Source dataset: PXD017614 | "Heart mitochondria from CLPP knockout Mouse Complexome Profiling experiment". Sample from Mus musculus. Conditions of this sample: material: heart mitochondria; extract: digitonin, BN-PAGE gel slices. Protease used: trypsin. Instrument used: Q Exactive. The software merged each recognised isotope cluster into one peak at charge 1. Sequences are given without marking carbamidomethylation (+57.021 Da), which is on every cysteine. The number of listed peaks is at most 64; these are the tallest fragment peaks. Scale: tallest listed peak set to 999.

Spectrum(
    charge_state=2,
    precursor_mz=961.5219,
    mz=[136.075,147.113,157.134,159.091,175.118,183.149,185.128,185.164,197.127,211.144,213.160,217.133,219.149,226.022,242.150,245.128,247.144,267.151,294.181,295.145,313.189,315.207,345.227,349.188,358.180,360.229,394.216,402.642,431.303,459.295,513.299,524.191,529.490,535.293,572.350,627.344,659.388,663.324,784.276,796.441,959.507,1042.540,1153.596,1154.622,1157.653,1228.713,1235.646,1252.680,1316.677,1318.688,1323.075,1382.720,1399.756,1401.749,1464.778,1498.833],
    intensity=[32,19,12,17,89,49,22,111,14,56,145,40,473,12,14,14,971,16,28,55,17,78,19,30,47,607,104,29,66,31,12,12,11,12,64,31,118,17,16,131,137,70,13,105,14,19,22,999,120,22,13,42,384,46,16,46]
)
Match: FVLVFPLM(ox)YHSLNGIR 99%
Modified residues: oxidation on M8
Molecular formula: C92H140N22O21S
Calculated monoisotopic mass: 1921.0284 Da
Error: +0.4 ppm
Share of listed intensity explained: 84%
Bond coverage: 10 of 15
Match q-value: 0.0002
Protein: Succinate dehydrogenase cytochrome b560 subunit, mitochondrial (Sdhc, Q9CZB0)
Precursor neutral mass: 1921.029 Da
Residues the ladder does not order: F1-V2, P6-M8, L12-N13, G14-I15
Peak identities:
mz,ion
175.118,y1
345.227,y3
572.350,y5
659.388,y6
796.441,y7
959.507,y8
1316.677,y11
247.144,b2
360.229,b3
459.295,b4
1042.540,y9-CH4SO
1252.680,y11-CH4SO
1399.756,y12-CH4SO
219.149,a2
431.303,a4
183.149,int. PL-CO
185.164,int. VL-CO
211.144,int. PL
213.160,int. VL
217.133,int. FP-CO
245.128,int. FP
358.180,int. PLM(ox)
136.075,immonium Y